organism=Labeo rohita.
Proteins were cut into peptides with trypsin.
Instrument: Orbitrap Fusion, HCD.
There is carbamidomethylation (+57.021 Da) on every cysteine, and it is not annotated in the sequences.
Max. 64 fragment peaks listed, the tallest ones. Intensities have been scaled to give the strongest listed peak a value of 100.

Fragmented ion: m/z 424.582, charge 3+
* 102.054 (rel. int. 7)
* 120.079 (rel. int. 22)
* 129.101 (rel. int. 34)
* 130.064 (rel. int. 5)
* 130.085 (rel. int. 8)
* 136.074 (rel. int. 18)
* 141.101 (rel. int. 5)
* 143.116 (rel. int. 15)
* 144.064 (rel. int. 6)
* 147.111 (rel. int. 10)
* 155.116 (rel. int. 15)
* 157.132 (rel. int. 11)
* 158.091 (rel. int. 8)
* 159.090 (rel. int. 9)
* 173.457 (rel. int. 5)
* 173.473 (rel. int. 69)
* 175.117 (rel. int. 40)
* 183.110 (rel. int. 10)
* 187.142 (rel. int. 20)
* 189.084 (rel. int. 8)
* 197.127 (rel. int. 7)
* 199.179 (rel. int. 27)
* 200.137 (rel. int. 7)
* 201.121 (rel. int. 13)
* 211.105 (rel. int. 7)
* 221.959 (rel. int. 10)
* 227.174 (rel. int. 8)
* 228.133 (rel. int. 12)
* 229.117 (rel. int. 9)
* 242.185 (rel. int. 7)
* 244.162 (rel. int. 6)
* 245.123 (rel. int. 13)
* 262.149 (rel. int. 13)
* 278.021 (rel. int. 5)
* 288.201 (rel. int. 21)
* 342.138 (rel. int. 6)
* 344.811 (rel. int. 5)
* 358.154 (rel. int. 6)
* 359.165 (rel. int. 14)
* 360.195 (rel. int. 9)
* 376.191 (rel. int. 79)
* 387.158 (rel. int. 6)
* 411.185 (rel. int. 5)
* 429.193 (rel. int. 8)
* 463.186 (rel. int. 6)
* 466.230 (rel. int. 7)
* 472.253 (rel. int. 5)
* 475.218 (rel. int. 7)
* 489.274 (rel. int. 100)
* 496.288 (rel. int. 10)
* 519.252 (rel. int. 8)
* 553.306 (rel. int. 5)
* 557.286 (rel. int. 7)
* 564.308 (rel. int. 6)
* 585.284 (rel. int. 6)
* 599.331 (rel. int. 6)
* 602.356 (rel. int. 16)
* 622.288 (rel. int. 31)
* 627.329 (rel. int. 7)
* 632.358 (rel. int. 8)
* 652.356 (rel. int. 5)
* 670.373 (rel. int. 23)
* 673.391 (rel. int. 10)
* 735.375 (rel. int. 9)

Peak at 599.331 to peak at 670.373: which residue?
With a residue mass of 71.037, alanine (A) matches the gap of 71.042.

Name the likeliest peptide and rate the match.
{"LKEVEALLNSR": 0.98}

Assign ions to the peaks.
489.27 y4; 376.19 y3; 175.12 y1; 670.37 b6; 602.36 y5; 359.17 y3-NH3; 262.15 y2; 245.12 y2-NH3; 673.39 y6; 158.09 y1-NH3; 429.19 internal-EVEA; 242.19 b2; 102.05 imm(E); 599.33 b5; 472.25 y4-NH3; 652.36 b6-H2O

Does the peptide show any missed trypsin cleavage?
Yes, 1; the enzyme did not cut after K2.